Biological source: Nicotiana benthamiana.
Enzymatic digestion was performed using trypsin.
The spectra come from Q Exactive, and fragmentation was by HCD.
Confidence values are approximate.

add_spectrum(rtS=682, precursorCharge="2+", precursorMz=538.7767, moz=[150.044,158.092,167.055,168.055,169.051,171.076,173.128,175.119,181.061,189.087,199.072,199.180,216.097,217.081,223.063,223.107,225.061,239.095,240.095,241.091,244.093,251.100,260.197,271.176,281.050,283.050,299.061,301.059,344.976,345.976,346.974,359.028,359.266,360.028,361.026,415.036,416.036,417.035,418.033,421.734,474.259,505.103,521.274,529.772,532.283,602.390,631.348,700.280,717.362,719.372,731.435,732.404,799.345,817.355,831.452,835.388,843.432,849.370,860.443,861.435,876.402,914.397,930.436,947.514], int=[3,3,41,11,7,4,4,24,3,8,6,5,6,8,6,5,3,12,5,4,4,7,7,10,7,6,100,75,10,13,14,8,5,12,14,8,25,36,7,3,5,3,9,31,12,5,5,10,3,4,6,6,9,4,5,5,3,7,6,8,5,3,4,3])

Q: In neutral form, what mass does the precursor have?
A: Subtract 1.00728 from the m/z and multiply the result by 2: 1075.539 Da.

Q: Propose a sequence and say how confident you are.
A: ESEEKDVIK (near certain)

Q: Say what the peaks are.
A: 189.087 a2 | 199.072 b2-H2O | 217.081 b2 | 260.197 y2 | 359.266 y3 | 421.734 y7-H2O++ | 474.259 y8++ | 529.772 precursor-H2O++ | 602.390 y5 | 700.280 b6-H2O | 731.435 y6 | 799.345 b7-H2O | 817.355 b7 | 843.432 y7-NH3 | 930.436 b8 | 947.514 y8

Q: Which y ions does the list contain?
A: y2, y3, y5, y6 and y8.

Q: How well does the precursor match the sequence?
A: The calculated value is m/z 538.7771, and the resulting error is -0.8 ppm.